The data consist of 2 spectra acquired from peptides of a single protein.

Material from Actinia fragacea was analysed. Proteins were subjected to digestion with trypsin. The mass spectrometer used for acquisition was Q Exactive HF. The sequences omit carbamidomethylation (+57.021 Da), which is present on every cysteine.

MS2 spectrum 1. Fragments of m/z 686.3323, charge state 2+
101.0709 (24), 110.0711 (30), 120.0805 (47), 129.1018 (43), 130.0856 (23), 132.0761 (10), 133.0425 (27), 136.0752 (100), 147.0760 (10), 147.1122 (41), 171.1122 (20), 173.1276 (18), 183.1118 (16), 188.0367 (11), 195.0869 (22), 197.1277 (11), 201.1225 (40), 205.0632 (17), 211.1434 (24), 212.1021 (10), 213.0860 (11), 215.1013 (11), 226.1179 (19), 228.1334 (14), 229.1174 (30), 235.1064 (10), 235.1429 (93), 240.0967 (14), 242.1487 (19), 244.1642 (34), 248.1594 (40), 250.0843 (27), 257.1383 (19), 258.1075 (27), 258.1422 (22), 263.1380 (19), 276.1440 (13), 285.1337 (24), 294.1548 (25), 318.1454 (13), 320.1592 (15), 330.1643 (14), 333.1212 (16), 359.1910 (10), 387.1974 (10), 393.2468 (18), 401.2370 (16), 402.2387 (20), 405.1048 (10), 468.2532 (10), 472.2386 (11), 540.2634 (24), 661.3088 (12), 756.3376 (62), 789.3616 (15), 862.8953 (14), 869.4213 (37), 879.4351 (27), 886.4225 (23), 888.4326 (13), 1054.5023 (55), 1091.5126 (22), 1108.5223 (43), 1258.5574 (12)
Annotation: 147.1122 y_1 +K; 248.1594 y_2 +T; 540.2634 y_4 +YE; 756.3376 y_6 +SE; 869.4213 y_7 +L; 1054.5023 y_9 +GQ; 1258.5574 y_11 +GM[Oxidation]; 171.1122 b_2 +LG; 318.1454 b_3 +M[Oxidation]; 129.1018 y_1-18; 130.0856 y_1-17; 359.1910 y_3-18; 330.1643 LSE internal; 333.1212 M[Oxidation]GQ internal; 101.0709 imm(Q); 136.0752 imm(Y)
Proposed peptides:
* LGM[Oxidation]GQLSEYETK, probability 90%

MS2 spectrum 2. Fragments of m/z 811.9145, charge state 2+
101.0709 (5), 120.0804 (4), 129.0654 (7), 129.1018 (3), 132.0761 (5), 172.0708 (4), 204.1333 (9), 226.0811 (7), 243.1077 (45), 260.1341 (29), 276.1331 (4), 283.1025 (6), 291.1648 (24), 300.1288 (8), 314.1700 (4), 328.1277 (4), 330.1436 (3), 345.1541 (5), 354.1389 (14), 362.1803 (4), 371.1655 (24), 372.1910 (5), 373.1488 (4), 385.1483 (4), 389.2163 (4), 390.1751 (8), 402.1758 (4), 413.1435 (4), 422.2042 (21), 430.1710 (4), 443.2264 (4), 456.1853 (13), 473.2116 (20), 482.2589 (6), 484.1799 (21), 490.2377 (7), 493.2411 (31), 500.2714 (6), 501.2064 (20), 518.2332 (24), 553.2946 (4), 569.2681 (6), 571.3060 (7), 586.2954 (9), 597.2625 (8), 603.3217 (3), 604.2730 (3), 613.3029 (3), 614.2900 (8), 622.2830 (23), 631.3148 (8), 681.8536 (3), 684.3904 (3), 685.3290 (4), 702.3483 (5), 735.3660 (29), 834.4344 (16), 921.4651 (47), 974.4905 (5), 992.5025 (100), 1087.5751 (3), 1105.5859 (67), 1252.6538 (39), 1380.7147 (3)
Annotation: 204.1333 y_2 +GK; 291.1648 y_3 +S; 422.2042 y_4 +M; 493.2411 y_5 +A; 622.2830 y_6 +E; 735.3660 y_7 +L; 834.4344 y_8 +V; 921.4651 y_9 +S; 992.5025 y_10 +A; 1105.5859 y_11 +I; 553.2946 y_11^2+; 1252.6538 y_12 +F; 1380.7147 y_13 +Q; 129.0654 b_2 +AG; 243.1077 b_3 +N; 371.1655 b_4 +Q; 518.2332 b_5 +F; 631.3148 b_6 +I; 702.3483 b_7 +A; 129.1018 y_1-18; 604.2730 y_6-18; 974.4905 y_10-18; 1087.5751 y_11-18; 681.8536 y_13-18^2+; 226.0811 b_3-17; 354.1389 b_4-17; 501.2064 b_5-17; 613.3029 b_6-18; 614.2900 b_6-17; 685.3290 b_7-17; 101.0709 a_2; 490.2377 a_5; 603.3217 a_6; 172.0708 GN internal; 276.1331 QF internal; 300.1288 GNQ internal; 314.1700 LEA internal; 389.2163 QFI internal; 390.1751 NQF internal; 120.0804 imm(F)
Proposed peptides:
* AGNQFIASVLEAMSGK, probability 99%

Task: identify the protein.
Malate dehydrogenase (LOC116287870, A0A6P8H4G2, Actinia tenebrosa).

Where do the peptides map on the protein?
AGNQFIASVLEAMSGK (259-274), LGMGQLSEYETK (308-319).

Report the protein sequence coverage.
Residues covered: 28; residues in the protein: 341; coverage: 8%.